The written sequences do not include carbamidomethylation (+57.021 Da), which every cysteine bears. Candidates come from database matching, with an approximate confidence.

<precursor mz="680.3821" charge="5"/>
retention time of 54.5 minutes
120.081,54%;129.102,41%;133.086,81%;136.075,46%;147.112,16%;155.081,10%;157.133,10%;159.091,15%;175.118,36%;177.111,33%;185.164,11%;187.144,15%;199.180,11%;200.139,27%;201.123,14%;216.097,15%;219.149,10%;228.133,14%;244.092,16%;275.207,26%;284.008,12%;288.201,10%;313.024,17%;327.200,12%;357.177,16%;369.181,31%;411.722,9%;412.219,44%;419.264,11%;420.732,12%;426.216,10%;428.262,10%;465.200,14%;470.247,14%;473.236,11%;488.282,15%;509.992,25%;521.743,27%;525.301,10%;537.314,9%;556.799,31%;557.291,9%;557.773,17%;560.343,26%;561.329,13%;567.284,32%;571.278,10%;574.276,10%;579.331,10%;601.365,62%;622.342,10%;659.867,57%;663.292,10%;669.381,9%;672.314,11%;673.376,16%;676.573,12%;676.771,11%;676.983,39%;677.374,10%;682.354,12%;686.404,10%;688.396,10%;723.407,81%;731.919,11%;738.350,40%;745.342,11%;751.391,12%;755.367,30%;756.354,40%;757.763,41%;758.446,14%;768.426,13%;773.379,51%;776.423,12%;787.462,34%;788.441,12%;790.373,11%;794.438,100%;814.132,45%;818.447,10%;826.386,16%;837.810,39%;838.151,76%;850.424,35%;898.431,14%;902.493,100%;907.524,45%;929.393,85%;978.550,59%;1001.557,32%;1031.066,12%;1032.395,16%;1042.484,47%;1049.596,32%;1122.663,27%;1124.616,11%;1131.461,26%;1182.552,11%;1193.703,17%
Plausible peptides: {"QATKDAGTIAGLNVLRIINEPTAAAIAYGLDKK at M+1": "90%"}
Modified residues: none; Molecular formula: C150H254N42O47; Taxon: Homo sapiens; Order not shown by the fragments: Q1-T8, G11-V14, L15-R16, I17-E20, P21-A23, G29-D31
Fragment assignments: 794.438 y7, 723.407 y6, 838.151 y24 3+ iso1, 978.550 y9, 659.867 y13 2+, 773.379 b8, 136.075 imm Y, 907.524 y8, 814.132 y23 3+, 412.219 b4-NH3, 129.102 y1-H2O, 756.354 b8-NH3, 837.810 y24 3+, 1049.596 y10, 755.367 b8-H2O, 560.343 y5, 275.207 y2, 244.092 internal DAG, 357.177 internal INE, 147.112 y1, 470.247 b10-H2O 2+, 1031.066 b20-H2O 2+, 676.573 prec-H2O 5+, 327.200 internal LNV, 776.423 y7-H2O, 676.771 prec-NH3 5+, 525.301 y10 2+, 686.404 y19 3+, 537.314 b16 3+

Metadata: The sample originates from Homo sapiens. Digestion was done with trypsin. How were the ions fragmented? By HCD.